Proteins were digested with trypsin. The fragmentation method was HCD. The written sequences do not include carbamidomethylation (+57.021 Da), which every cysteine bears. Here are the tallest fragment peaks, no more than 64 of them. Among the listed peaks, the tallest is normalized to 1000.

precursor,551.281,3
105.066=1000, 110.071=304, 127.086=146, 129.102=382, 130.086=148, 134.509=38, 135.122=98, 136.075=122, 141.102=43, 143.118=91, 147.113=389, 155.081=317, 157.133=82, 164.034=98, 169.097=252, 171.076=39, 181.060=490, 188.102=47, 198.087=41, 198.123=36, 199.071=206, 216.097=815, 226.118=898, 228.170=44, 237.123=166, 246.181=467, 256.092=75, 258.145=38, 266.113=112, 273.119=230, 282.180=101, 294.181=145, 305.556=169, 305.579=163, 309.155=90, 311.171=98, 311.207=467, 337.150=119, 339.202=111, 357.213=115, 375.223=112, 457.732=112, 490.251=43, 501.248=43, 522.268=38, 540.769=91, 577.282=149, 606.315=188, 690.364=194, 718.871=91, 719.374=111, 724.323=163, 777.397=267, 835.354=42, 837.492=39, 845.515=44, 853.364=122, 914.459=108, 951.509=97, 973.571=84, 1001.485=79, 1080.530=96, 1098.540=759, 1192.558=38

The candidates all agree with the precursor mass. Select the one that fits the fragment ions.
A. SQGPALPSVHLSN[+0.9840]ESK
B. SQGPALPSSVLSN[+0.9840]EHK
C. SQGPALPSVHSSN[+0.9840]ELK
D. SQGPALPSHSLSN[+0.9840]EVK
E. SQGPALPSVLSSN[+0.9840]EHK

The answer is SQGPALPSHSLSN[+0.9840]EVK, option D.

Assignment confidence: very high, 99%
Matched peaks: 110.071 [immonium H]; 127.086 [int(GP-CO)]; 129.102 [y1-H2O]; 130.086 [y1-NH3]; 141.102 [int(PA-CO)]; 147.113 [y1]; 155.081 [int(GP)]; 169.097 [int(PA)]; 188.102 [a2]; 198.087 [b2-H2O]; 199.071 [b2-NH3]; 216.097 [b2]; 226.118 [int(GPA)]; 228.170 [y2-H2O]; 246.181 [y2]; 256.092 [b3-NH3]; 273.119 [b3]; 282.180 [int(PAL)]; 339.202 [int(GPAL)]; 357.213 [y3-H2O]; 375.223 [y3]; 457.732 [y8 2+]; 490.251 [y4]; 501.248 [y9 2+]; 522.268 [y15 3+]; 540.769 [y10-H2O 2+]; 577.282 [y5]; 606.315 [y11 2+]; 690.364 [y6]; 718.871 [y14 2+]; 719.374 [y14 2+ M+1]; 777.397 [y7]; 914.459 [y8]; 1001.485 [y9]; 1080.530 [y10-H2O]; 1098.540 [y10]